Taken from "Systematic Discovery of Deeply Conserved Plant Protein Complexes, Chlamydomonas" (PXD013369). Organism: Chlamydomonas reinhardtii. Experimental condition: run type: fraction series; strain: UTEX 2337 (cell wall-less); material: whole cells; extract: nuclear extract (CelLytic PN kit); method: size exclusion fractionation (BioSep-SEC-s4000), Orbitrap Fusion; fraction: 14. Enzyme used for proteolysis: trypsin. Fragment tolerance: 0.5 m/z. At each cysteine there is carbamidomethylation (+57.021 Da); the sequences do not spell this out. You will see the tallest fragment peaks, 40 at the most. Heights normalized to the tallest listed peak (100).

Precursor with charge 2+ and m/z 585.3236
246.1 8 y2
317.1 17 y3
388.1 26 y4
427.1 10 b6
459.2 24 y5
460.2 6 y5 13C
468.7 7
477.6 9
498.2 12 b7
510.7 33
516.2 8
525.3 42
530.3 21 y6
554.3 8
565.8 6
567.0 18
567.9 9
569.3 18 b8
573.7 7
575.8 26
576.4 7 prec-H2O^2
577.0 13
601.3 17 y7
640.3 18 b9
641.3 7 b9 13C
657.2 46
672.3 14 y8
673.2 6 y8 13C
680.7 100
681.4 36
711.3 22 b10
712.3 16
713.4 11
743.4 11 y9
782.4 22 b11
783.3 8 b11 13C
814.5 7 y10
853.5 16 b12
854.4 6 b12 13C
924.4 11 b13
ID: AAAAAAAAAAAAAAR
Estimated confidence: very high, 99%
Other possibilities: -
Elemental formula: C48H84N18O16
Matched intensity: 44%
Backbone bonds with an ion: 9 of 14
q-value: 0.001
Measured neutral mass: 1168.633 Da